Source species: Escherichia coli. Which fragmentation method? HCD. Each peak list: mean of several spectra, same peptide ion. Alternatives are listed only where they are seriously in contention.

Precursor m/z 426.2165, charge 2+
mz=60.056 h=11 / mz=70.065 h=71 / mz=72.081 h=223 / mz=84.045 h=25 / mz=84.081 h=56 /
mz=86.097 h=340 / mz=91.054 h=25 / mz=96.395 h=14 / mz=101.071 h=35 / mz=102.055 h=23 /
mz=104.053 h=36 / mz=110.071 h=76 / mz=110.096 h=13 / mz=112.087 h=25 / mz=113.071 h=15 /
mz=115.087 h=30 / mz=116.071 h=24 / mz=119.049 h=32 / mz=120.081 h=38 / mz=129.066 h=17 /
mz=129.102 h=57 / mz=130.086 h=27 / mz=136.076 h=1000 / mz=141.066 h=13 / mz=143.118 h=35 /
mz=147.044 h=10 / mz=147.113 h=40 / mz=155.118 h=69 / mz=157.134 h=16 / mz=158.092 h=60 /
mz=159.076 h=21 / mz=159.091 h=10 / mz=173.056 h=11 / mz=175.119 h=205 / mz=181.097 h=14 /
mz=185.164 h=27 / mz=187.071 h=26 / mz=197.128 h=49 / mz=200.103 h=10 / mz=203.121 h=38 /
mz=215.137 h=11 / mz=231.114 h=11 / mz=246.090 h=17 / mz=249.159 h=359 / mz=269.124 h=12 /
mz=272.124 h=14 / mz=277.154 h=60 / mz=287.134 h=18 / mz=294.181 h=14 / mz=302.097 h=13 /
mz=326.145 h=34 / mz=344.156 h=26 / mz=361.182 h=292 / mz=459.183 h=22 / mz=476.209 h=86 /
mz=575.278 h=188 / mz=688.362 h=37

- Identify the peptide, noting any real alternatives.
  YLVDGER - firm

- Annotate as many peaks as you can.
  72.081 immonium V | 84.045 immonium E-H2O | 86.097 immonium L/I | 102.055 immonium E | 112.087 immonium R-NH3 | 136.076 immonium Y | 158.092 y1-NH3 | 159.076 GE-CO internal | 173.056 DG internal | 175.119 y1 | 187.071 GE internal | 249.159 a2 | 272.124 VDG internal | 277.154 b2 | 287.134 y2-NH3 | 302.097 DGE internal | 344.156 y3-NH3 | 361.182 y3 | 459.183 y4-NH3 | 476.209 y4 | 575.278 y5 | 688.362 y6

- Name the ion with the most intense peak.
  The identity of the m/z 136.076 peak is immonium Y: the immonium ion of tyrosine.